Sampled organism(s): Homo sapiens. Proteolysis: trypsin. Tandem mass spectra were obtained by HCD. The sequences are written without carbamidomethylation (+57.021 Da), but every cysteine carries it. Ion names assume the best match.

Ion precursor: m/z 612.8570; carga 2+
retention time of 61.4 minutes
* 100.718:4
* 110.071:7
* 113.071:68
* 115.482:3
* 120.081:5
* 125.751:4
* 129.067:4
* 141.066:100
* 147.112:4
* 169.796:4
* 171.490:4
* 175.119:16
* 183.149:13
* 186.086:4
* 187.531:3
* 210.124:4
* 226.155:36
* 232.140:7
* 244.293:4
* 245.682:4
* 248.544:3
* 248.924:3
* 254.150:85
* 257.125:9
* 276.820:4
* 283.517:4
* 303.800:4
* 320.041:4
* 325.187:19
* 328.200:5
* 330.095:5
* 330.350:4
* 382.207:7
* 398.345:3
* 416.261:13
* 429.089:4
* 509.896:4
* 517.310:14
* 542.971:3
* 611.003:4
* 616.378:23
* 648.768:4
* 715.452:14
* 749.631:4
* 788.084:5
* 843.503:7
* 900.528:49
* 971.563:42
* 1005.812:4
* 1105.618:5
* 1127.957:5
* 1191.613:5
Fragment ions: a1 113.071, internal AG 129.067, b1 141.066, y1 175.119, internal GQ 186.086, a2 226.155, y2 232.140, b2 254.150, internal AGQ 257.125, b3 325.187, y3-NH3 328.200, b4 382.207, y4 416.261, y5 517.310, y6 616.378, y7 715.452, y8 843.503, y9 900.528, y10 971.563
First choice: [+43.0058]-PIAGQVVTALGR
Confidence: firm
Modifications: carbamylation on the N-terminus; Formula: C53H93N17O16; Monoisotopic mass: 1223.6986 Da; Precursor error: +0.7 ppm; Explained intensity: 79%; Bonds covered: 10 of 11; Protein match: Transforming growth factor beta-1-induced transcript 1 protein (TGFB1I1, O43294); Residues: 234-245; Measured neutral mass: 1223.699 Da; Stretches of unproven order: A9-L10